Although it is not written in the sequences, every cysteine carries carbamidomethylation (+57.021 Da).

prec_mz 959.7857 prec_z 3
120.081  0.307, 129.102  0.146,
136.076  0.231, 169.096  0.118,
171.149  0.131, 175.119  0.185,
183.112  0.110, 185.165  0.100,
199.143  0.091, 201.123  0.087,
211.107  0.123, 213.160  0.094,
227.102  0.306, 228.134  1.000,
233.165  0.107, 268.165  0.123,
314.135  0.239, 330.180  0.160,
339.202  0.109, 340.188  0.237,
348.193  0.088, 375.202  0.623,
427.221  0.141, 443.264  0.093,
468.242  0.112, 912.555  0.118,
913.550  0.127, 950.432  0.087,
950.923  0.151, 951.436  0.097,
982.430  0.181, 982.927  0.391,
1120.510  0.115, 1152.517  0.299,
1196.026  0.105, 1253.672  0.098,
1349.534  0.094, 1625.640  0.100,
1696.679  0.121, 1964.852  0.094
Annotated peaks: y1 +R 175.119, y12 1349.534, y14 +EF 1625.640, y15 +A 1696.679, y18++ +PAV 982.430, b2 +LN 228.134, b3 +F 375.202, y18-CH4SO++ 950.432, b2-NH3 211.107, int PAV 268.165, int SPE 314.135, int FLS-H2O 330.180, int PAVA 339.202, int PEL 340.188, int FLS 348.193, int LSPE 427.221, int PAVAE 468.242, immonium F 120.081, y18++ isotope 982.927
Peptide call: LNFLSPELPAVAEFS(fo)TNETM(ox)GHSADR
Assignment confidence: 10%
Alternative assignments: LNFLSPELPAVAEFSTNETM(ox)GHS(fo)ADR (confidence 10%); LNFLSPELPAVAEFST(fo)NETM(ox)GHSADR (confidence 5%); LNFLSPELPAVAEFSTNET(fo)M(ox)GHSADR (confidence 5%)
The fragments leave the site open.

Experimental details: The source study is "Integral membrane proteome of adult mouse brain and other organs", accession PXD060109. The sample derives from Mus musculus. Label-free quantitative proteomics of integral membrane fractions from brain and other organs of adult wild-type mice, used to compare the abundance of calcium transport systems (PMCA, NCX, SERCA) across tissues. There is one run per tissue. Sample conditions: genotype: wild type; material: heart; extract: integral membrane fraction (carbonate-extracted); time: adult. Cleavage enzyme: trypsin.